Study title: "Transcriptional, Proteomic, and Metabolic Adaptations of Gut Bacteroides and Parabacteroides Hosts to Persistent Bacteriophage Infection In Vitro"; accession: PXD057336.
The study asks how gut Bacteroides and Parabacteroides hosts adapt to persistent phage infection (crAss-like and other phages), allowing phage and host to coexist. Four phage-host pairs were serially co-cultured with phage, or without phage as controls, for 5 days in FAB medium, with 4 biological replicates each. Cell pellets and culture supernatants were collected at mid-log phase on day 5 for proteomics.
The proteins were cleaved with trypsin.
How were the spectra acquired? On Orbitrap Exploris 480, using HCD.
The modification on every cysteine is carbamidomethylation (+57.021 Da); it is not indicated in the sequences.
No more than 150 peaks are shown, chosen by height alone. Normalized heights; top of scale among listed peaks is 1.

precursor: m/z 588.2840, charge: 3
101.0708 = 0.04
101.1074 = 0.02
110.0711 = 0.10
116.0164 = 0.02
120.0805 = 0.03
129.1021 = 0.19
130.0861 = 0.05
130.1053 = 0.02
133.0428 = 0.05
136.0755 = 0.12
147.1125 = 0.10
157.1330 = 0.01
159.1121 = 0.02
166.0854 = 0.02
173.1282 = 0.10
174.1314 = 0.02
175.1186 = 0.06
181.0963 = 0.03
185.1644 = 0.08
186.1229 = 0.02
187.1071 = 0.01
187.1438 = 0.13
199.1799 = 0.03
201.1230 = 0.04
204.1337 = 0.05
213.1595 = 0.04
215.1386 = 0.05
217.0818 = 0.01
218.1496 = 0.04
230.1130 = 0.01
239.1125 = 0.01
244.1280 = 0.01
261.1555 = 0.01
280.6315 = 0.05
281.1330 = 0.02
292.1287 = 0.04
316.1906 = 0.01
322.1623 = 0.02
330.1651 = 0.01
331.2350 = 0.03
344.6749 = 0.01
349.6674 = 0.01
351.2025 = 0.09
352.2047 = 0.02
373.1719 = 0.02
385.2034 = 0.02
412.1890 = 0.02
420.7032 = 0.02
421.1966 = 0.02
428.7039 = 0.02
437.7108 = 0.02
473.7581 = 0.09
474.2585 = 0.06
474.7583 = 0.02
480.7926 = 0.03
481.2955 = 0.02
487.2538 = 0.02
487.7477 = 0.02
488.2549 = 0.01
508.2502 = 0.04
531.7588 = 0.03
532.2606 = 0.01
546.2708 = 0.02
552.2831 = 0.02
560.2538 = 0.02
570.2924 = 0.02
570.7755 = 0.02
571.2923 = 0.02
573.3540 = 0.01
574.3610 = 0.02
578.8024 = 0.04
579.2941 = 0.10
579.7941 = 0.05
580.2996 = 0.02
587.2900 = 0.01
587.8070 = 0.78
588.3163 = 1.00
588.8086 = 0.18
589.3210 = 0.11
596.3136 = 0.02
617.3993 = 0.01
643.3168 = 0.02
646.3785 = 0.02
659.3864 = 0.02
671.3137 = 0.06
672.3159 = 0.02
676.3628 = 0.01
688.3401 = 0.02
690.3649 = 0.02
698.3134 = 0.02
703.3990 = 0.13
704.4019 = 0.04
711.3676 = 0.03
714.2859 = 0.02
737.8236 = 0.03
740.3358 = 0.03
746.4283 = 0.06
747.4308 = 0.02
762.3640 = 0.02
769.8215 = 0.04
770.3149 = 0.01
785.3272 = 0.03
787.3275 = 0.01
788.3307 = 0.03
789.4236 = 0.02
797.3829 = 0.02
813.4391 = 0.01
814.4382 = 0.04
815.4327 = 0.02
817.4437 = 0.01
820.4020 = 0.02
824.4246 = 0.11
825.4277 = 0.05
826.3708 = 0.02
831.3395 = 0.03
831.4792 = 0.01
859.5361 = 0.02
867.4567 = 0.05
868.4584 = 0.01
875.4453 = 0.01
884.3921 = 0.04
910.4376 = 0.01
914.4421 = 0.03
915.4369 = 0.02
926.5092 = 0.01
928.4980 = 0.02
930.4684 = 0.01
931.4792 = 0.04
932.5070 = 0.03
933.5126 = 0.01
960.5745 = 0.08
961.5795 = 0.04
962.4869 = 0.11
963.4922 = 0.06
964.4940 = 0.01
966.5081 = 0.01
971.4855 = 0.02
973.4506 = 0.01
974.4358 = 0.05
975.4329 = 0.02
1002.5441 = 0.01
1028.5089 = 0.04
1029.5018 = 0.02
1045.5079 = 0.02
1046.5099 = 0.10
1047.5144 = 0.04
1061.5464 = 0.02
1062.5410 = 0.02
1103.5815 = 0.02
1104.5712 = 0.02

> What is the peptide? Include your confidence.
* ALHADYCTQGSEVIAK | near certain

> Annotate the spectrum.
immonium Q = 101.0708; immonium K = 101.1074; immonium H = 110.0711; y1-H2O+ = 129.1021; y1-NH3+ = 130.0861; y1-H2O+ 13C = 130.1053; immonium C(cam) = 133.0428; immonium Y = 136.0755; y1+ = 147.1125; a2+ = 157.1330; y2-NH3+ = 201.1230; y2+ = 218.1496; y3+ = 331.2350; internal GSEV = 373.1719; b5+ = 508.2502; a6+ = 643.3168; y6+ = 646.3785; b6+ = 671.3137; b6+ 13C = 672.3159; y7+ = 703.3990; y7+ 13C = 704.4019; y8-H2O+ = 813.4391; y8-NH3+ = 814.4382; b7+ = 831.3395; y9+ = 932.5070; y9+ 13C = 933.5126

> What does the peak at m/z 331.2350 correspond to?
The peak at m/z 331.2350 belongs to y3+, i.e. the last 3 residues (IAK), charge 1+.

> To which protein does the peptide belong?
Methylated-DNA--protein-cysteine methyltransferase (ogt_1, A0A6N2VIE1, Bacteroides intestinalis), residues 46 to 61; number of other genes with the same peptide: 5.

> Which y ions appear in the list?
y1, y2, y3, y6, y7 and y9.

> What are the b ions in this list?
b5, b6 and b7.